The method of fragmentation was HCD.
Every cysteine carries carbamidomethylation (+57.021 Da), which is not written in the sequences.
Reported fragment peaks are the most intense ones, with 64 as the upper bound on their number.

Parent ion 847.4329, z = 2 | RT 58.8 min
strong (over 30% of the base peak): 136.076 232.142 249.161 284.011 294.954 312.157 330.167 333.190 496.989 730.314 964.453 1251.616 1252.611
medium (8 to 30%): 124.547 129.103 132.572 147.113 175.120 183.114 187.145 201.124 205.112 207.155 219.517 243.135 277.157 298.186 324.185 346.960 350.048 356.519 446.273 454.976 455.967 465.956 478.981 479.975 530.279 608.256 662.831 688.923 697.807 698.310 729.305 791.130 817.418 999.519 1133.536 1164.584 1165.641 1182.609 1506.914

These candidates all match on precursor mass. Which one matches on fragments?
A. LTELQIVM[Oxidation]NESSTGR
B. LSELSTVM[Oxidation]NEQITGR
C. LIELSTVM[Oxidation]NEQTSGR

B
Matched b and y ion counts: 3 for A, 11 for B and 2 for C.

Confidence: very high, 99%
Interpreted peaks: 333.19 = y3, 312.16 = b3-H2O, 1252.61 = y11 M+1, 330.17 = b3, 1251.62 = y11, 964.45 = y8, 232.14 = y2, 817.42 = y7, 999.52 = y9-CH4SO, 446.27 = y4, 175.12 = y1, 1164.58 = y10, 530.28 = b5, 201.12 = b2, 183.11 = b2-H2O